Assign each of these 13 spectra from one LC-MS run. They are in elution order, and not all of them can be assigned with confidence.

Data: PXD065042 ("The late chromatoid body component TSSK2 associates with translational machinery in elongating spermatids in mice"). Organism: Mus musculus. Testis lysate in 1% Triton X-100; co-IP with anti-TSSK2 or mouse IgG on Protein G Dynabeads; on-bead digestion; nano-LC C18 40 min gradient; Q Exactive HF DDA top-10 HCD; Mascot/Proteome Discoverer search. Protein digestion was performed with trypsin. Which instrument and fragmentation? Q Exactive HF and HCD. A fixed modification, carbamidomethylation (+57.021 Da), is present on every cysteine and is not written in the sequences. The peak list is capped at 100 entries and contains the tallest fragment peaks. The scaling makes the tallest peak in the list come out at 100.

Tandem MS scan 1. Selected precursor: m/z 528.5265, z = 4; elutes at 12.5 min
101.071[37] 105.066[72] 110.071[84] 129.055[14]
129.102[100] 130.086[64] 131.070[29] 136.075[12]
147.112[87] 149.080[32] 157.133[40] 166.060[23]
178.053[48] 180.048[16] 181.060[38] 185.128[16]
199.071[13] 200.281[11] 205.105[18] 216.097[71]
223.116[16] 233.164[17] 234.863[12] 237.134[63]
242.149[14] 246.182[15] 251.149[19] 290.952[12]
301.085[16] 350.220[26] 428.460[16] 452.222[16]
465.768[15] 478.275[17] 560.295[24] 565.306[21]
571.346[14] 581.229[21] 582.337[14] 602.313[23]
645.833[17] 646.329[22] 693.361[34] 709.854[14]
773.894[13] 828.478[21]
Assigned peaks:
* 147.112 = y1 +K
* 246.182 = y2 +V
* 465.768 = y9^2+
* 602.313 = y12^2+ +GSE
* 645.833 = y13^2+ +S
* 709.854 = y14^2+ +Q
* 773.894 = y15^2+ +Q
* 216.097 = b2 +SQ
* 452.222 = b4 +VH
* 565.306 = b5 +L
* 693.361 = b6 +Q
* 129.102 = y1-H2O
* 130.086 = y1-NH3
* 199.071 = b2-NH3
* 350.220 = int(VHL)
* 478.275 = int(QVHL)
* 101.071 = Imm-Q
* 110.071 = Imm-H
* 646.329 = y13^2+ iso1
First choice: SQVHLQQSGSELRSPGSSVK - probable
Specificity: one end was not made by the enzyme
Stretches of unproven order: S1-Q2, V3-H4, G9-E11, L12-S18

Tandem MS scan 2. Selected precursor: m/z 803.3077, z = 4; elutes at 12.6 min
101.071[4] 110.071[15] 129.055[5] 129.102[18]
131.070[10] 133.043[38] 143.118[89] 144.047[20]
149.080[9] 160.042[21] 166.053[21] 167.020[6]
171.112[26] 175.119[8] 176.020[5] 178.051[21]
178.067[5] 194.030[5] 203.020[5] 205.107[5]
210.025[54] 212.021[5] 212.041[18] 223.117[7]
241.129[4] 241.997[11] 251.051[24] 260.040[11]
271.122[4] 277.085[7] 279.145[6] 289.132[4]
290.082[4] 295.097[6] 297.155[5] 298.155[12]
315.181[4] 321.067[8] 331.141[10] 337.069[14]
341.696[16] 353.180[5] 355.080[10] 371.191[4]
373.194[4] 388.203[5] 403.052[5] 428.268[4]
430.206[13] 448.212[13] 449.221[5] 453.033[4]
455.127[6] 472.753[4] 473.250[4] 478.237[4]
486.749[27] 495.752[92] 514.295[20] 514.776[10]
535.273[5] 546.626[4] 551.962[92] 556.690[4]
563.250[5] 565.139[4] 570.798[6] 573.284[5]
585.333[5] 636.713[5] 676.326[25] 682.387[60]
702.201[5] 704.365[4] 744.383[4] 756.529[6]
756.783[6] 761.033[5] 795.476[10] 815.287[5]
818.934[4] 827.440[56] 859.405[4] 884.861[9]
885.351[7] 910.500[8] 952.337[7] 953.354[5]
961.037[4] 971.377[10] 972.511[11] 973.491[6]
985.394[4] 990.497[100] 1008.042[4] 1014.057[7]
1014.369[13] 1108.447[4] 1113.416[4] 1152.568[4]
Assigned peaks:
* 166.053 = y1 +M(+15.99)
* 295.097 = y2 +E
* 455.127 = y3 +C
* 971.377 = y8
* 1108.447 = y9 +H
* 884.861 = y15^2+
* 1113.416 = y18^2+ +HCC
* 1014.057 = y24^3+
* 171.112 = b2 +AV
* 331.141 = b3 +C
* 985.394 = b8
* 277.085 = y2-H2O
* 953.354 = y8-H2O
* 143.118 = a2
* 101.071 = Imm-Q
* 110.071 = Imm-H
* 133.043 = Imm-C(cam)
First choice: AVCCEDHIHCCPAGFQCHTEKGTCEM(+15.99) - probable
Specificity: one end was not made by the enzyme
Stretches of unproven order: A1-V2, C4-I8, H9-C11, P12-C17, T19-T23

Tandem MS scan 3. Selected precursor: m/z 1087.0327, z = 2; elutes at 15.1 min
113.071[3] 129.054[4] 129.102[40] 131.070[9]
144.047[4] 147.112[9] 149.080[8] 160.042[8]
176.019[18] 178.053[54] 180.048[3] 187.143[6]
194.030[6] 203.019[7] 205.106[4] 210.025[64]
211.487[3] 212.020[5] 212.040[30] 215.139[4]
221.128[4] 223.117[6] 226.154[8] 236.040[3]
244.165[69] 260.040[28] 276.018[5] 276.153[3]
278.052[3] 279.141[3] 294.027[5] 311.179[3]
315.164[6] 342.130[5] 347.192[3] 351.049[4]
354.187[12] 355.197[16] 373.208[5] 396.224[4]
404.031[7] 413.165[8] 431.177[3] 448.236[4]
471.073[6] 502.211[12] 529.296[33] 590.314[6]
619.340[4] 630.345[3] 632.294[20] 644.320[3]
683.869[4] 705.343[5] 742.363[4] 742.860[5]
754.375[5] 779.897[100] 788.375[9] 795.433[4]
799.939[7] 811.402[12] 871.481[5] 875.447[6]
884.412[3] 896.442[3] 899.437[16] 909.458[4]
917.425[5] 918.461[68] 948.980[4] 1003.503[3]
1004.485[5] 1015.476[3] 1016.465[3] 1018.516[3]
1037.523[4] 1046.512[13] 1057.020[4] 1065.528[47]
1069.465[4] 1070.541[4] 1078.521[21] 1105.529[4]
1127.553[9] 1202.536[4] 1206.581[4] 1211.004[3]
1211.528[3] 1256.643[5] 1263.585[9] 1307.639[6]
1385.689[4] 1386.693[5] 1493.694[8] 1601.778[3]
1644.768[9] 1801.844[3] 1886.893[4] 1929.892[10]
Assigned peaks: no ion series assigned
First choice: unassigned

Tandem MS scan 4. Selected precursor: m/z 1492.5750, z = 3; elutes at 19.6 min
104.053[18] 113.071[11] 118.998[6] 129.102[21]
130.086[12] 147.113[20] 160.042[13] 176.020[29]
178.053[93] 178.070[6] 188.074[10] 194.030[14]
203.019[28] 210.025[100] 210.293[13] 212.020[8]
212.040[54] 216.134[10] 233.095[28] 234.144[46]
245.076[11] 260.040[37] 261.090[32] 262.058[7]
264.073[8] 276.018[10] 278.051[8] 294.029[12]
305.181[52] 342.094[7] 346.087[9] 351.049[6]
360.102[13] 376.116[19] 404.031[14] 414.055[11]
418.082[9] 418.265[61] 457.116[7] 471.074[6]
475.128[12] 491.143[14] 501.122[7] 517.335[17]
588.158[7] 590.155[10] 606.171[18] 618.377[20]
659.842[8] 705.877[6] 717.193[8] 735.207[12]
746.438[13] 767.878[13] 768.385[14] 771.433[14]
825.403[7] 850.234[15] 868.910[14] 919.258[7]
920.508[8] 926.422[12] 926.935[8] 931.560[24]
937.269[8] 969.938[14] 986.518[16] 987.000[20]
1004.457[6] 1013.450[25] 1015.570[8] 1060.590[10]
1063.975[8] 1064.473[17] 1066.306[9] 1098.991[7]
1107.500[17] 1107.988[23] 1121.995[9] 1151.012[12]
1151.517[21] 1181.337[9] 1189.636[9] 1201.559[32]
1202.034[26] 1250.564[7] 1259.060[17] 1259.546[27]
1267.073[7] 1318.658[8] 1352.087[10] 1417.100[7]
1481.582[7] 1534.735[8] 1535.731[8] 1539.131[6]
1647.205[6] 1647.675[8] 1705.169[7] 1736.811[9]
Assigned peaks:
* 147.113 = y1 +K
* 234.144 = y2 +S
* 305.181 = y3 +A
* 418.265 = y4 +L
* 517.335 = y5 +V
* 618.377 = y6 +T
* 746.438 = y7 +Q
* 931.560 = y9 +GK
* 1060.590 = y10 +E
* 1189.636 = y11 +E
* 659.842 = y12^2+ +E
* 1534.735 = y14 +SE
* 767.878 = y14^2+
* 825.403 = y15^2+ +D
* 1736.811 = y16 +S
* 868.910 = y16^2+
* 926.422 = y17^2+ +D
* 969.938 = y18^2+ +S
* 1013.450 = y19^2+ +S
* 1063.975 = y20^2+ +T
* 1107.500 = y21^2+ +S
* 1151.012 = y22^2+ +S
* 1259.060 = y24^2+ +DT
* 1352.087 = y25^2+ +W
* 261.090 = b2 +ME
* 376.116 = b3 +D
* 491.143 = b4 +D
* 606.171 = b5 +D
* 735.207 = b6 +E
* 850.234 = b7 +D
* 937.269 = b8 +S
* 1066.306 = b9 +E
* 1181.337 = b10 +D
* 129.102 = y1-H2O
* 130.086 = y1-NH3
* 216.134 = y2-H2O
* 1004.457 = y19-H2O^2+
* 1098.991 = y21-NH3^2+
* 588.158 = b5-H2O
* 717.193 = b6-H2O
* 919.258 = b8-H2O
* 233.095 = a2
* 245.076 = int(ED)
* 342.094 = int(EDD-H2O)
* 346.087 = int(DDD)
* 360.102 = int(EDD)
* 475.128 = int(EDDD)
* 104.053 = Imm-M
* 768.385 = y14^2+ iso1
* 1064.473 = y20^2+ iso1
* 1151.517 = y22^2+ iso1
* 1535.731 = y14 iso1
First choice: MEDDDEDSEDSEDEEWDTSSTSSDSDSEEEEGKQTVLASK picked at isotope +3 - secure
Stretches of unproven order: M1-E2, S11-E15, D17-T18, S27-E28, G32-K33

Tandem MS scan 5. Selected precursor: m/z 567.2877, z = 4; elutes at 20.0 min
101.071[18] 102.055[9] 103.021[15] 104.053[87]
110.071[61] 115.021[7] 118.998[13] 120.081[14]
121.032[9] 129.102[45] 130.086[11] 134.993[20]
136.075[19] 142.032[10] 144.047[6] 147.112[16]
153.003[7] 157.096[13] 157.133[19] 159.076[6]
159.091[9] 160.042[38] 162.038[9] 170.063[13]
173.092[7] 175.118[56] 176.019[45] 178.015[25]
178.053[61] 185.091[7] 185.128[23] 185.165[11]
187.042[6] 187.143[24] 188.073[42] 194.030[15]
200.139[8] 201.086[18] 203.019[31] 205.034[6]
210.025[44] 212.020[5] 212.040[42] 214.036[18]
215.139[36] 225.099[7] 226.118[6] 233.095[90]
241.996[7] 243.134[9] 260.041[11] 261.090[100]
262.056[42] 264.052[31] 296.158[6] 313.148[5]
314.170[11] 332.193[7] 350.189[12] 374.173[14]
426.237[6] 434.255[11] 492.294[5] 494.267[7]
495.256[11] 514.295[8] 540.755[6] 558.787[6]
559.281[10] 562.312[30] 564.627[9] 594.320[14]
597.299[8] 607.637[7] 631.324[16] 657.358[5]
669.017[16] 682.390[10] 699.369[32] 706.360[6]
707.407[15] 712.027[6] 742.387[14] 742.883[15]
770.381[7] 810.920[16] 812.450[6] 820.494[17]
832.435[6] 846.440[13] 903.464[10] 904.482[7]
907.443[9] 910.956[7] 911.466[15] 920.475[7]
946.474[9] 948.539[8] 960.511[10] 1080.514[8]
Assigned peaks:
* 175.118 = y1 +R
* 434.255 = y3 +MK
* 562.312 = y4 +Q
* 699.369 = y5 +H
* 350.189 = y5^2+
* 812.450 = y6 +L
* 742.387 = y12^2+
* 495.256 = y12^3+
* 810.920 = y13^2+ +H
* 846.440 = y14^2+ +A
* 564.627 = y14^3+
* 910.956 = y15^2+ +E
* 607.637 = y15^3+
* 946.474 = y16^2+ +A
* 631.324 = y16^3+
* 669.017 = y17^3+ +L
* 712.027 = y18^3+ +E
* 261.090 = b2 +ME
* 374.173 = b3 +L
* 907.443 = b16-H2O^2+
* 233.095 = a2
* 296.158 = int(ELA-H2O)
* 314.170 = int(ELA)
* 492.294 = int(LLHQ)
* 101.071 = Imm-Q
* 102.055 = Imm-E
* 104.053 = Imm-M
* 110.071 = Imm-H
* 742.883 = y12^2+ iso1
First choice: MELAEAHSARDELLHQMKR picked at isotope +1 - secure
Stretches of unproven order: S8-L13, M17-K18

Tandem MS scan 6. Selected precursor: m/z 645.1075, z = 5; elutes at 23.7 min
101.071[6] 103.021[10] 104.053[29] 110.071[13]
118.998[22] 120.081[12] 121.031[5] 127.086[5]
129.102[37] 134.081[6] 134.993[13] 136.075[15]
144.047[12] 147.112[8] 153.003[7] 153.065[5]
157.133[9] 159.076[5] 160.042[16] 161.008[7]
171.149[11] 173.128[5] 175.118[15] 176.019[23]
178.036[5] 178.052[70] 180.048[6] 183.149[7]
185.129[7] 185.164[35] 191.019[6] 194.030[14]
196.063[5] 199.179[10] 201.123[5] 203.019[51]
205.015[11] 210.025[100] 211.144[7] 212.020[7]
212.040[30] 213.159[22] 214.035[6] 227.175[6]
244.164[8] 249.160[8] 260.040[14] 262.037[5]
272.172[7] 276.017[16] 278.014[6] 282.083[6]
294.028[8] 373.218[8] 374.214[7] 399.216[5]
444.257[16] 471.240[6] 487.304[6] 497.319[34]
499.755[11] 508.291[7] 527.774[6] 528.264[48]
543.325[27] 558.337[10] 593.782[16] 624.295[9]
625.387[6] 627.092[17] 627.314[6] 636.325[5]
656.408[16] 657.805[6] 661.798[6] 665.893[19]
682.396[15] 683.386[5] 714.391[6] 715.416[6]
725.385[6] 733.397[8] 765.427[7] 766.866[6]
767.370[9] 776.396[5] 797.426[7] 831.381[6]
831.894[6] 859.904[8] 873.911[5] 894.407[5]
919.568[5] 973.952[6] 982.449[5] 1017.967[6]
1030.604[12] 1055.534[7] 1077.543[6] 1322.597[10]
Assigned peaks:
* 175.118 = y1 +R
* 497.319 = y4 +PPK
* 249.160 = y4^2+
* 625.387 = y6 +GA
* 682.396 = y7 +G
* 797.426 = y8 +N(+0.98)
* 399.216 = y8^2+
* 471.240 = y10^2+ +GS
* 499.755 = y11^2+ +G
* 1055.534 = y12 +G
* 528.264 = y12^2+
* 593.782 = y13^2+ +M
* 657.805 = y15^2+ +GA
* 1322.597 = b11
* 661.798 = b11^2+
* 766.866 = b13^2+ +PL
* 831.381 = b14^2+ +E
* 859.904 = b15^2+ +G
* 982.449 = b18^2+ +STG
* 1017.967 = b19^2+ +A
* 894.407 = b16-H2O^2+
* 973.952 = b18-NH3^2+
* 101.071 = Imm-Q
* 104.053 = Imm-M
* 110.071 = Imm-H
* 767.370 = b13^2+ iso1
First choice: MCSLHDQLSHLPLEGSTGAMGGGSN(+0.98)GGAPPKR picked at isotope +1 - probable
Stretches of unproven order: M1-L11, P12-L13, S16-T17, G23-S24, G27-A28, P29-K31

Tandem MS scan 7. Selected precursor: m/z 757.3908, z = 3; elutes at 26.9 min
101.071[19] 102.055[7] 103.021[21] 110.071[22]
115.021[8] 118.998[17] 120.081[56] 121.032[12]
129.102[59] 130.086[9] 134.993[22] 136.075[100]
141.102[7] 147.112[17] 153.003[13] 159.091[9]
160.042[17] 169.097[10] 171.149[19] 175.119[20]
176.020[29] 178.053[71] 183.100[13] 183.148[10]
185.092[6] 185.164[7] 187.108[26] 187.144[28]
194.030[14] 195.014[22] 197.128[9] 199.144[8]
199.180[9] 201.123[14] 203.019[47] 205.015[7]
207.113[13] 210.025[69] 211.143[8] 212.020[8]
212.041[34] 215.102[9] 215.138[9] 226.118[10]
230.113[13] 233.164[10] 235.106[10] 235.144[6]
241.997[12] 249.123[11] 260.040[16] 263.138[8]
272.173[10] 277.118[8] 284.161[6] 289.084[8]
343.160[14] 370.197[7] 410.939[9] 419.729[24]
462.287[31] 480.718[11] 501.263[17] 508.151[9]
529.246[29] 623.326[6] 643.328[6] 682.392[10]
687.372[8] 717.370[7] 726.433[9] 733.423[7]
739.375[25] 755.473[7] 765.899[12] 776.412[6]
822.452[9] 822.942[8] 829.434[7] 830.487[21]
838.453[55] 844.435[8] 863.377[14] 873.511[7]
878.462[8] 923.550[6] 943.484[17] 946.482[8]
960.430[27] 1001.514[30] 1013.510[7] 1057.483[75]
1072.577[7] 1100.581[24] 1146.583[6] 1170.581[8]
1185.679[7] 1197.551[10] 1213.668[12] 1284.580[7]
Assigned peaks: no ion series assigned
First choice: no confident match

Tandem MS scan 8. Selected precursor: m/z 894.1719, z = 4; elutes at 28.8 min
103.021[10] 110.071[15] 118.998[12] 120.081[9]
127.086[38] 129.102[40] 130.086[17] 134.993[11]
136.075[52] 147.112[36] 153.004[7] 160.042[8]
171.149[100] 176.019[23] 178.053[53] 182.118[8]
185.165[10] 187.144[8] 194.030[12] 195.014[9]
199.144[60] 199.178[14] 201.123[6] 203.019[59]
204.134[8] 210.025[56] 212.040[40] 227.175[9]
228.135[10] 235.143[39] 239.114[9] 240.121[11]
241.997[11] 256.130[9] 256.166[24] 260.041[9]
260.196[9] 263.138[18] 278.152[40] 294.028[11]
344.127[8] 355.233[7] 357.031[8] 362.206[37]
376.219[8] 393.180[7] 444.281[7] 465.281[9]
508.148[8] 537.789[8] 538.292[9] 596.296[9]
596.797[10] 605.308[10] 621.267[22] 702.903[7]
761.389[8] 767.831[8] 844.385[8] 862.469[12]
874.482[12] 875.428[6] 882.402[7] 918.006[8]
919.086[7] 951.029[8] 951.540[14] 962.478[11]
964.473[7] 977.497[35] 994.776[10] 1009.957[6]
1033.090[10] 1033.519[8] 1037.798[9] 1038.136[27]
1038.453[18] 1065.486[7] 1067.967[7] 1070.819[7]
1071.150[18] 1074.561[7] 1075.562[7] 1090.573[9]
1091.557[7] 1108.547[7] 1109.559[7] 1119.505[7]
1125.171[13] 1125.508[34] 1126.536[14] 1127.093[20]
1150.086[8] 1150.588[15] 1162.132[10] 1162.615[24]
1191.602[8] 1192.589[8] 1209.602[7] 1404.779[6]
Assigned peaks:
* 147.112 = y1 +K
* 278.152 = y2 +M
* 393.180 = y3 +D
* 621.267 = y5 +PM
* 767.831 = y14^2+
* 1009.957 = y18^2+
* 994.776 = y26^3+
* 1037.798 = y27^3+ +E
* 1070.819 = y28^3+ +V
* 1125.171 = y29^3+ +Y
* 199.144 = b2 +VV
* 362.206 = b3 +Y
* 129.102 = y1-H2O
* 130.086 = y1-NH3
* 171.149 = a2
* 256.130 = int(GTP)
* 344.127 = int(PMD)
* 110.071 = Imm-H
* 120.081 = Imm-F
* 136.075 = Imm-Y
* 1038.136 = y27^3+ iso1
* 1071.150 = y28^3+ iso1
* 1125.508 = y29^3+ iso1
First choice: VVYVENDIQHLQDLSHFPDRGSENGTPMDMK picked at isotope +2 - probable
Stretches of unproven order: N6-D13, L14-F17, P18-T26, P27-M28

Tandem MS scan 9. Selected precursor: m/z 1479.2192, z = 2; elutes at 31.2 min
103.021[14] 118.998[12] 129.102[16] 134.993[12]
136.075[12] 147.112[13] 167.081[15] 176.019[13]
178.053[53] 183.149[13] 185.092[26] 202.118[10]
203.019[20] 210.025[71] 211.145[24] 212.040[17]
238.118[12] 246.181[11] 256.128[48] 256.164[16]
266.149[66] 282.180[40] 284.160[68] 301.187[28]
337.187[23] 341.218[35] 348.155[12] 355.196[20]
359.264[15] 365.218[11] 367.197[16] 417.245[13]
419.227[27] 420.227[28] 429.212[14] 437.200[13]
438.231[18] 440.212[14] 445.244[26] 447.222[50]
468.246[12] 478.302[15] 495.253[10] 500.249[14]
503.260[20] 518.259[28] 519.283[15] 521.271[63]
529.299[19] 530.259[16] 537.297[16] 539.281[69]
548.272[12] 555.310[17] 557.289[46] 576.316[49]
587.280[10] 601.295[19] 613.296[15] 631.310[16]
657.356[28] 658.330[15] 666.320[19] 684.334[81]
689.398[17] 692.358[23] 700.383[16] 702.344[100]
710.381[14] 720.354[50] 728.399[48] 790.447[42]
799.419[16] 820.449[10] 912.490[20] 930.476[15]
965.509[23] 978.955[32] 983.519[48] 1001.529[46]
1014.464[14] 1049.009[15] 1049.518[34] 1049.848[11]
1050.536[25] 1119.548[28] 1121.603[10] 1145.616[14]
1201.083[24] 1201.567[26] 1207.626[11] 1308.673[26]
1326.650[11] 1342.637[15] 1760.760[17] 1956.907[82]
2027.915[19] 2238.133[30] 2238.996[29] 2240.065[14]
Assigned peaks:
* 147.112 = y1 +K
* 246.181 = y2 +V
* 359.264 = y3 +L
* 576.316 = y5 +GC
* 689.398 = y6 +L
* 790.447 = y7 +T
* 1207.626 = y12
* 1308.673 = y13 +T
* 129.102 = y1-H2O
* 185.092 = b2-H2O
* 136.075 = Imm-Y
First choice: TTTAPSVYPLVPGCSDTSGSSVTLGCLVK picked at isotope +3 - probable
Stretches of unproven order: T1-D16, S18-V22, G25-C26

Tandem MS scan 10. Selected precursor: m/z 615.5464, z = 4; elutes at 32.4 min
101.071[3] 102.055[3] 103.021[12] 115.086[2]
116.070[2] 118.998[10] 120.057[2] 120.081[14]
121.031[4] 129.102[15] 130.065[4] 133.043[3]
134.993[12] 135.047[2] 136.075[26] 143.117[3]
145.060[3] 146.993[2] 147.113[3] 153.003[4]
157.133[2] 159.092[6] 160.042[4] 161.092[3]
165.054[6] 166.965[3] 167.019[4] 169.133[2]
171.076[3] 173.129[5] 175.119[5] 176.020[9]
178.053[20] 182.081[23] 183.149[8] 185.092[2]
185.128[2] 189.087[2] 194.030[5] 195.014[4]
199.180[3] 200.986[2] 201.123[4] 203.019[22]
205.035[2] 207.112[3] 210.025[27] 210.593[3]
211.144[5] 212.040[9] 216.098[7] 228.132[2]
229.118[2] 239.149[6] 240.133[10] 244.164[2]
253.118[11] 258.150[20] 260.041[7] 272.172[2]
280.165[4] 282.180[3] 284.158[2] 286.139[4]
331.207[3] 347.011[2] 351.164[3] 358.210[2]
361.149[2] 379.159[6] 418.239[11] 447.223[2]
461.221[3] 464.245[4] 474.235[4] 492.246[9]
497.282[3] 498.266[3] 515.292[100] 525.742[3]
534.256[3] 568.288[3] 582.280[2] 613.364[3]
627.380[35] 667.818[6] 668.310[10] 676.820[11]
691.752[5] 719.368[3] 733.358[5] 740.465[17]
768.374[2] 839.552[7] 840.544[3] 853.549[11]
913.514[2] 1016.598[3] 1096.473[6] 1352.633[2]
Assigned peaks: no ion series assigned
First choice: unidentified

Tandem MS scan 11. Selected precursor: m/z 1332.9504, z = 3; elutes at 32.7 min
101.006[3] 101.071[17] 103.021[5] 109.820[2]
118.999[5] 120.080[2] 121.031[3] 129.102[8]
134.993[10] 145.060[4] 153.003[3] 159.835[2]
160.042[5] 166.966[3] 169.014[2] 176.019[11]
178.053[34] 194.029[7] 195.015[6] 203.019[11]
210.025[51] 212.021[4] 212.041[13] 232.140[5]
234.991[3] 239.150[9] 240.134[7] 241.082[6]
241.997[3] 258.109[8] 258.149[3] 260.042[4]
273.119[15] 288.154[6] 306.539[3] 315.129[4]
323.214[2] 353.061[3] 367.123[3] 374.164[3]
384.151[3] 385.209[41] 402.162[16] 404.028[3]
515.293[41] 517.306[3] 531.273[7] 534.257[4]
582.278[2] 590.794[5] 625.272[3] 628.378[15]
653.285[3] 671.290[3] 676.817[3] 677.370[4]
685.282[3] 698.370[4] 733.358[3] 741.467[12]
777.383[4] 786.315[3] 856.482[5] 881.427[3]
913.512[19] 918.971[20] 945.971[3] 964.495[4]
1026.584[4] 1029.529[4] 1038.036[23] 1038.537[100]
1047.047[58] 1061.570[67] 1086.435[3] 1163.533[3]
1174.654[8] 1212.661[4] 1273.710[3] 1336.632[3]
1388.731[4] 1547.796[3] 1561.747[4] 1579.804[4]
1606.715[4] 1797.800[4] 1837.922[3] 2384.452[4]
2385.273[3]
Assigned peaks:
* 288.154 = y3 +PAT
* 385.209 = y4 +P
* 1061.570 = y10
* 1174.654 = y11 +L
* 1273.710 = y12 +V
* 1388.731 = y13 +D
* 145.060 = b2 +SG
* 273.119 = b3 +Q
* 402.162 = b4 +E
* 671.290 = b7 +PTA
* 786.315 = b8 +D
* 1086.435 = b11 +GQD
* 384.151 = b4-H2O
* 653.285 = b7-H2O
* 1797.800 = b35-NH3^2+
* 374.164 = a4
* 258.109 = int(EAG)
* 315.129 = int(GQE)
* 677.370 = int(PPRPTQ)
* 101.071 = Imm-Q
* 120.080 = Imm-F
First choice: SGQEPTADGQDEAGGEGGHFGLYAFEDVLPPRPTQPPAT picked at isotope +1 - probable
Stretches of unproven order: S1-G2, P5-A7, G9-D11, E12-E26, P30-Q35, P37-T39

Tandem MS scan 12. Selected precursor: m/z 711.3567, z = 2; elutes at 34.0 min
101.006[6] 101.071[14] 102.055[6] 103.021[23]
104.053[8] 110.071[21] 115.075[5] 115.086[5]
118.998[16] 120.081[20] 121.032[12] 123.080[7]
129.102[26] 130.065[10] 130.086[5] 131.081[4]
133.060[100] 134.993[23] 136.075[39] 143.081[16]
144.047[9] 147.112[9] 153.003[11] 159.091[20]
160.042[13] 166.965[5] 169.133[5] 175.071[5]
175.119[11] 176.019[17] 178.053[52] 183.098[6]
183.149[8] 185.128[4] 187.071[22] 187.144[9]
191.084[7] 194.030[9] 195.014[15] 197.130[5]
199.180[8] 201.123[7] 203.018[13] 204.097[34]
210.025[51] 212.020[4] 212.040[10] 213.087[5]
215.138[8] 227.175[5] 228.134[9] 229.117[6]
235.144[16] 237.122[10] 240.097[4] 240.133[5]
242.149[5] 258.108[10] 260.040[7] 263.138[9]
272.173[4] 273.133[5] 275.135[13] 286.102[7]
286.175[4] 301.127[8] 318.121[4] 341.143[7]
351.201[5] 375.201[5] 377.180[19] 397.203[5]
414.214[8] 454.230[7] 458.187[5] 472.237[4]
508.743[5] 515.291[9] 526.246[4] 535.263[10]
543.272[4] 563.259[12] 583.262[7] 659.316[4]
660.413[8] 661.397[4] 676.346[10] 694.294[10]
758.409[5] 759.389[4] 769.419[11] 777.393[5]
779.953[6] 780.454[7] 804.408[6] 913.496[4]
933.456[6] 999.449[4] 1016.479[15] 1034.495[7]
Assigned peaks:
* 133.060 = y1 +N
* 204.097 = y2 +A
* 275.135 = y3 +A
* 263.138 = b2 +YV
* 377.180 = b3 +N
* 563.259 = b4 +W
* 676.346 = b5 +I
* 804.408 = b6 +Q
* 933.456 = b7 +Q(+0.98)
* 1034.495 = b8 +T
* 187.071 = y2-NH3
* 258.108 = y3-NH3
* 472.237 = y5-NH3
* 659.316 = b5-NH3
* 1016.479 = b8-H2O
* 235.144 = a2
* 535.263 = a4
* 286.175 = int(TIA)
* 414.214 = int(NWI)
* 101.071 = Imm-Q
* 136.075 = Imm-Y
* 159.091 = Imm-W
First choice: YVNWIQQ(+0.98)TIAAN - probable; else YVNWIQ(+0.98)QTIAAN - outside chance
These differ only in where the modification sits.
Stretches of unproven order: Y1-V2

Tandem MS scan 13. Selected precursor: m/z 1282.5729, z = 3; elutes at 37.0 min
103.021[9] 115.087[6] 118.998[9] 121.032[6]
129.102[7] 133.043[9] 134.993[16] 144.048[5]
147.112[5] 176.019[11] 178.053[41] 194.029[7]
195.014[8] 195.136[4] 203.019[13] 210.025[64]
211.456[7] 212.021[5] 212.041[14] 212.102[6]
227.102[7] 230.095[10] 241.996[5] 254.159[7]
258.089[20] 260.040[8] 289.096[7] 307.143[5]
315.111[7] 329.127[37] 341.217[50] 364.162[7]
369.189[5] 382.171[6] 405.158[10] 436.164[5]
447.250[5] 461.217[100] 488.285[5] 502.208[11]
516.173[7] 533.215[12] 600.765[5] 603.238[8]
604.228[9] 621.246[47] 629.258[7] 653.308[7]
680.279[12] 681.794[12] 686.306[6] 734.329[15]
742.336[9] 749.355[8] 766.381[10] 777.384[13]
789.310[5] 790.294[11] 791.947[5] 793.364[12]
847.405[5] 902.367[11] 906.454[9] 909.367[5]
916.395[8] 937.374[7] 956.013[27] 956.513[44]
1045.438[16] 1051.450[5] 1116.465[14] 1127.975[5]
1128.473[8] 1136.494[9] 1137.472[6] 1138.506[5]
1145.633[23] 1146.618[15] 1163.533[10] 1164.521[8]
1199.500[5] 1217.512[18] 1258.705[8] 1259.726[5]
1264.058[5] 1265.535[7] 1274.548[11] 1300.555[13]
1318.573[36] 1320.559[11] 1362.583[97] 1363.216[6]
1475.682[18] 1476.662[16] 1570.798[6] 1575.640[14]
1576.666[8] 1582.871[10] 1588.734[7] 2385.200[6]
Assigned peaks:
* 147.112 = y1 +K
* 307.143 = y2 +C
* 364.162 = y3 +G
* 461.217 = y4 +P
* 621.246 = y5 +C
* 734.329 = y6 +L
* 847.405 = y7 +L
* 1136.494 = y9 +CE
* 1265.535 = y10 +E
* 1362.583 = y11 +P
* 681.794 = y11^2+
* 1475.682 = y12 +L
* 1588.734 = y13 +L
* 254.159 = b2 +RP
* 369.189 = b3 +D
* 686.306 = b6 +TSE
* 916.395 = b8 +TE
* 1045.438 = b9 +E
* 1116.465 = b10 +A
* 1217.512 = b11 +T
* 1318.573 = b12 +T
* 1575.640 = b14 +PC
* 1127.975 = b19^2+
* 129.102 = y1-H2O
* 604.228 = y5-NH3
* 1199.500 = b11-H2O
* 600.765 = b11-NH3^2+
* 1300.555 = b12-H2O
* 315.111 = int(CPG)
* 405.158 = int(CPF)
* 436.164 = int(FCQ)
* 502.208 = int(PCPF)
* 516.173 = int(PECE)
* 533.215 = int(PFCQ)
* 629.258 = int(PECEL)
* 680.279 = int(PFCQF)
* 742.336 = int(PECELL)
* 790.294 = int(PCPFCQ)
* 793.364 = int(PFCQFL)
* 133.043 = Imm-C(cam)
* 1128.473 = b19^2+ iso1
First choice: RPDTSETEEATTPCPFCQFLLPECELLCPGCK picked at isotope +3 - secure
Stretches of unproven order: R1-P2, T4-E6, T7-E8, P13-C14, P15-F19, C24-E25